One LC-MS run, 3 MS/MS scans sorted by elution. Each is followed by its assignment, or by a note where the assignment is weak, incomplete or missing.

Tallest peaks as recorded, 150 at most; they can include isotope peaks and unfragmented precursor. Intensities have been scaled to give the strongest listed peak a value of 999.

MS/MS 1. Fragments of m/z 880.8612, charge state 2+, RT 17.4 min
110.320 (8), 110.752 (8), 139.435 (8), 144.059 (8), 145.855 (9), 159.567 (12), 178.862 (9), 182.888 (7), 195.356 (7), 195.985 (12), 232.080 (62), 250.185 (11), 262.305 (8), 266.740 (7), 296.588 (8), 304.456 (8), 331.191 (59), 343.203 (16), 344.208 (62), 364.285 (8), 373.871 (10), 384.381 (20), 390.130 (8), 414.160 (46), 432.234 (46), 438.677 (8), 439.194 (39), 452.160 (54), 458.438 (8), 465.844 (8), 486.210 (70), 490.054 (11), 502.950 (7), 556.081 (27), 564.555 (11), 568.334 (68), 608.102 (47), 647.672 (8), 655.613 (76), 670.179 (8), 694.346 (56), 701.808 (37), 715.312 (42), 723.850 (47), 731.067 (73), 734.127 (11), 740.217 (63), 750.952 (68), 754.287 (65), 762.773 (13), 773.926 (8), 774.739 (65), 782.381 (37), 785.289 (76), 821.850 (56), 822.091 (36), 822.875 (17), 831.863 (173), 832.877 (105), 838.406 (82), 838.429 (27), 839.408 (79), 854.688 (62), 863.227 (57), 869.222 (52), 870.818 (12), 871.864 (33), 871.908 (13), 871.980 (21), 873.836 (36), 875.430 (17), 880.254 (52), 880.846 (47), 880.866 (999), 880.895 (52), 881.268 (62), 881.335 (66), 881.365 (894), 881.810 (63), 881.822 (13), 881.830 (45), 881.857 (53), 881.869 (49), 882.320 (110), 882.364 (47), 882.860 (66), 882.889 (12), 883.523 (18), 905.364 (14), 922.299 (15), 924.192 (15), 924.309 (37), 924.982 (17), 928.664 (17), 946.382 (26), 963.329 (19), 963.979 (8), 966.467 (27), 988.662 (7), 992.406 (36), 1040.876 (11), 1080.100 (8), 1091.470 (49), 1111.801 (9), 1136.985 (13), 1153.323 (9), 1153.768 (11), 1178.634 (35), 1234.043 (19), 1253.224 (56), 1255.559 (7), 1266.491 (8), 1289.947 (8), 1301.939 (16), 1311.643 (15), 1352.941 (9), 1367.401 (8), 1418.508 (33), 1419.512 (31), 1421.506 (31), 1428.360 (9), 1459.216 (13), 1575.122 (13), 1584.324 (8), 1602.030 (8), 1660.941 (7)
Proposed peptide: S(ph)EAAGSPDQGSTYSPAR
Posterior probability: 70%
Next best: SEAAGS(ph)PDQGSTYSPAR (prob. 20%)
Protein's organism: Homo sapiens; Observed mass: 1759.708 Da
Peak identities under the best match:
m/z 343.203: y3
m/z 694.346: y6
m/z 838.406: y8
m/z 966.467: y9
m/z 1418.508: b14
m/z 831.863: prec-98^2
m/z 871.864: prec-18^2
m/z 839.408: y8 M+1
m/z 1419.512: b14 M+1

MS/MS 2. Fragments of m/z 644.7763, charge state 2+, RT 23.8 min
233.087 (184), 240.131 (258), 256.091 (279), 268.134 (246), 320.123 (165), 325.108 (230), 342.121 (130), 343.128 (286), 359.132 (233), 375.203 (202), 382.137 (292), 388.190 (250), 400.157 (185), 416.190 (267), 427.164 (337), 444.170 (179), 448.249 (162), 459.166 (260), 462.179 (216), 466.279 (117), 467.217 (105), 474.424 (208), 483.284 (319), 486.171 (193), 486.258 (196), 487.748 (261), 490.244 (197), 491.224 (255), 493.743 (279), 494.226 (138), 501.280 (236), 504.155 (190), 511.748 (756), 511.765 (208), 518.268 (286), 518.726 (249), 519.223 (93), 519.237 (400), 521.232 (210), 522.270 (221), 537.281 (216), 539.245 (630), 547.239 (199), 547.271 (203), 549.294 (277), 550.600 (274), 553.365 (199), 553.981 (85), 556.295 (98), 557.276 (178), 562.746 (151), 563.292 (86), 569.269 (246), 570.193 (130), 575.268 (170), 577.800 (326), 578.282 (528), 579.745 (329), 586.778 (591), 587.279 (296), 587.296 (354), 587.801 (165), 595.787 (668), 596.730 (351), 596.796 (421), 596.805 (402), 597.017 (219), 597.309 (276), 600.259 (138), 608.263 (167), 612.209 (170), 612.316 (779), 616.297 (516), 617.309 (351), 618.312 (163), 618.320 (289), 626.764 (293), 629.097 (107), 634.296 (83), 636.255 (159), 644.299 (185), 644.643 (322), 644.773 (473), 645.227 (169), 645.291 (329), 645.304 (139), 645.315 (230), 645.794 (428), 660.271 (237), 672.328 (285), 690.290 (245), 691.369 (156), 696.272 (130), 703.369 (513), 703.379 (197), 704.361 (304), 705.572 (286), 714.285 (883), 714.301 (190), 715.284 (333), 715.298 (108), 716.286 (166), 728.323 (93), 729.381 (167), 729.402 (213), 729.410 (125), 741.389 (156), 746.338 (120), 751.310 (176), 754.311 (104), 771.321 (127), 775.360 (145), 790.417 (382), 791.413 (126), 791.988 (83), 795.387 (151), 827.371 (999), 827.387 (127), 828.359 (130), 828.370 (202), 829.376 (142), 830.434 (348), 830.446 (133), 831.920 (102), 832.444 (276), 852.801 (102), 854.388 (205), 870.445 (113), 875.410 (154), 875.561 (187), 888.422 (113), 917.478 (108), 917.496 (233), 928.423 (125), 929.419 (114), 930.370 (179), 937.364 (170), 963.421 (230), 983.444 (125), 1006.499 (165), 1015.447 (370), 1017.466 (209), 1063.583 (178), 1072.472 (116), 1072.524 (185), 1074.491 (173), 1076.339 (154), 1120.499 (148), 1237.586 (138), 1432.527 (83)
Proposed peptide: ESGSTLDLS(ph)GSR
Posterior probability: 75%
Next best: ESGSTLDLSGS(ph)R (prob. 25%)
Protein's organism: Homo sapiens; Observed mass: 1287.538 Da
Peak identities under the best match:
m/z 486.171: y4
m/z 714.285: y6
m/z 827.371: y7
m/z 928.423: y8
m/z 1015.447: y9
m/z 1072.472: y10
m/z 462.179: b5
m/z 575.268: b6
m/z 690.290: b7
m/z 388.190: y4-98
m/z 501.280: y5-98
m/z 616.297: y6-98
m/z 696.272: y6-18
m/z 729.381: y7-98
m/z 830.434: y8-98
m/z 917.478: y9-98
m/z 487.748: y10-98^2
m/z 256.091: b3-18
m/z 343.128: b4-18
m/z 444.170: b5-18
m/z 547.271: a6
m/z 595.787: prec-98^2
m/z 636.255: prec-17^2
m/z 644.773: prec^2
m/z 715.284: y6 M+1
m/z 716.286: y6 M+2
m/z 828.370: y7 M+1
m/z 829.376: y7 M+2
m/z 929.419: y8 M+1

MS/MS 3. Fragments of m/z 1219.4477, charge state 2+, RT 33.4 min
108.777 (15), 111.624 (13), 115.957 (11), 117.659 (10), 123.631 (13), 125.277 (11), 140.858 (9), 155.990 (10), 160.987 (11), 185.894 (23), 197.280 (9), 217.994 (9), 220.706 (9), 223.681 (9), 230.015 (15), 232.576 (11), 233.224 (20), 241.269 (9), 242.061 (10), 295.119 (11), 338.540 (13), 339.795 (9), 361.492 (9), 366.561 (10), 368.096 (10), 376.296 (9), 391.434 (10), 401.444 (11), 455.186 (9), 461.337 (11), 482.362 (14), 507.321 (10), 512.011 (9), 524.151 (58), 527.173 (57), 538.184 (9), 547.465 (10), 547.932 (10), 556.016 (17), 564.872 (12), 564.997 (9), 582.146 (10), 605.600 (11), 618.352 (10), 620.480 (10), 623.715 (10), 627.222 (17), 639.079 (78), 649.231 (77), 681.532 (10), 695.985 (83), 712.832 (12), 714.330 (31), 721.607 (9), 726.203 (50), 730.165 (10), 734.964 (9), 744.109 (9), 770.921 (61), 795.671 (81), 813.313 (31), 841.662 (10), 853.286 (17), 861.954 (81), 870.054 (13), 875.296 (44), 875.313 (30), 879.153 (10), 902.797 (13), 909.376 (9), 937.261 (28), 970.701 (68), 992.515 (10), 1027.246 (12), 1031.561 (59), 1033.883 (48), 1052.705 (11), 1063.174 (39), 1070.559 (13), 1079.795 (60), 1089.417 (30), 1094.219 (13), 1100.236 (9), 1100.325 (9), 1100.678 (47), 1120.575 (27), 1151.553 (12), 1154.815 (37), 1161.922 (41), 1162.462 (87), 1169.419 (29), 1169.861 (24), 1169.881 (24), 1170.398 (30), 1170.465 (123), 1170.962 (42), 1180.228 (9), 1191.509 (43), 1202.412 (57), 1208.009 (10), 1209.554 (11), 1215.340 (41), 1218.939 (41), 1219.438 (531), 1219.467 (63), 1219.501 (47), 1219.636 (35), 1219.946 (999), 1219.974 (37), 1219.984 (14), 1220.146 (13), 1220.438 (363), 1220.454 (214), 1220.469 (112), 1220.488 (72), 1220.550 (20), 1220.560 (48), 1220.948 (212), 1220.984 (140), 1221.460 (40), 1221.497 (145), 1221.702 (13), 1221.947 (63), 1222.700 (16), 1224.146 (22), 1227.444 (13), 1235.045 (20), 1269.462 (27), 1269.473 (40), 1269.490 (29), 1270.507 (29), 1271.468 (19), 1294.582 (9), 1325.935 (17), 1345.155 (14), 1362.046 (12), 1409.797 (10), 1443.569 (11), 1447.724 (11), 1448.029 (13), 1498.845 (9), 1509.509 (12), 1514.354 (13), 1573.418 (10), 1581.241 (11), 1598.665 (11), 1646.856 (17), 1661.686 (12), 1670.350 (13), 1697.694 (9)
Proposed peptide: EDQEGSGGDYMPMNNWGS(ph)GNGR
Posterior probability: 60%
Next best: something else (prob. 40%)
Observed mass: 2436.881 Da
Peak identities:
m/z 627.222: y6
m/z 813.313: y7
m/z 1269.490: y11
m/z 875.296: b9
m/z 1169.419: b11
m/z 1170.465: prec-98^2
m/z 1170.962: prec-98^2 M+1

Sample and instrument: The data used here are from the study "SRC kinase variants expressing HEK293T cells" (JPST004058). Species: Homo sapiens. Sample details: strain: HEK293T; material: cell lysate; extract: TiO2 phosphopeptide enrichment. Protease for the digest: trypsin.